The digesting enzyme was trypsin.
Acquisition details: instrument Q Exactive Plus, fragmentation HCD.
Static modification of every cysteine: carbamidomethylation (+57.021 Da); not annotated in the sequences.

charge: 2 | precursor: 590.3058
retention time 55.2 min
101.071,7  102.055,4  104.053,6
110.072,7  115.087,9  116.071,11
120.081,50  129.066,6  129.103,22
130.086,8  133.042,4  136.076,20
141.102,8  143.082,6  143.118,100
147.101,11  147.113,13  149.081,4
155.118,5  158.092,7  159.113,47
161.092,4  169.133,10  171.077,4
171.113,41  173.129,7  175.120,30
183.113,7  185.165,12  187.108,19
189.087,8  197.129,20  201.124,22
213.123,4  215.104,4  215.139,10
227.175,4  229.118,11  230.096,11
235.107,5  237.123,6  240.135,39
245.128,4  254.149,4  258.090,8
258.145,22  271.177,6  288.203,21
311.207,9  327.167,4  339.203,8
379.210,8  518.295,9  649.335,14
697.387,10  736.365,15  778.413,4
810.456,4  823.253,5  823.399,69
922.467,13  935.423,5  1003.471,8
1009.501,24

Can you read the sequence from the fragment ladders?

The precursor, m/z 590.3058 with charge state 2+, has neutral mass 1178.597 Da.

Series: y; read from: C-terminus; start: water plus a proton (19.018):
y1 175.120: +156.102 = R
y2 288.203: +113.083 = L/I
y4 518.295: +230.092 = possibly E + T, or M + V
y5 649.335: +131.040 = M
y6 736.365: +87.030 = S
y7 823.399: +87.034 = S
y8 922.467: +99.068 = V
y9 1009.501: +87.034 = S
Last y -> MH+ (whole peptide): 170.10 = possibly A + V, or G + L/I

From a start of one proton (1.007), the b ions read from the N-terminal end:
b2 171.113: +170.106 = possibly A + V, or G + L/I
b3 258.145: +87.032 = S

Together the steps give <170.106>SVSSM<230.092>LR, with each open stretch written as its mass. Mass does not tell L from I, so L stands for either.

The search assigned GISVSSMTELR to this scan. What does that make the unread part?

- GI: calculated 170.106, observed 170.106
- TE: calculated 230.090, observed 230.092
Its calculated mass is 1178.597 Da, and the precursor gives 1178.597.

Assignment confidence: confident
Annotation:
ion	m/z
immonium E	102.055
immonium M	104.053
a2	143.118
y1-NH3	158.092
int SV-CO	159.113
b2	171.113
int IS-CO	173.129
y1	175.120
int IS-H2O	183.113
int SV	187.108
int IS	201.124
b3-H2O	240.135
b3	258.145
y2-NH3	271.177
y2	288.203
b4-H2O	339.203
y4	518.295
y5	649.335
y6	736.365
y7	823.399
y8	922.467
y9	1009.501